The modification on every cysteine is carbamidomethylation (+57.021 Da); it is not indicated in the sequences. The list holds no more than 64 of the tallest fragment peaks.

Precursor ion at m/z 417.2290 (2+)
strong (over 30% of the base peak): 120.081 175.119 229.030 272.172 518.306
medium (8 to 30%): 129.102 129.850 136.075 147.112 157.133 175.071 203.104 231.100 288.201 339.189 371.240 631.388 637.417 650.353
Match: DSLFVPR (99%)
Chemical formula: C38H60N10O11 | Precursor error: -1.0 ppm | Matched intensity: 54% | Cleavages seen: 5 of 6 | Protein match: Sodium channel protein type 1 subunit alpha (SCN1A, P35498) | Taxon: Homo sapiens
Annotated peaks: 175.119 (y1), 272.172 (y2), 371.240 (y3), 518.306 (y4), 631.388 (y5), 175.071 (a2), 120.081 (immonium F)

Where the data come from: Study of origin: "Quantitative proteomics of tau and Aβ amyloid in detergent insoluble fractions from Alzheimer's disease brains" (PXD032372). Source species: Homo sapiens. The peptides come from proteins digested with trypsin. Precursors were fragmented using HCD; instrument: Orbitrap Eclipse.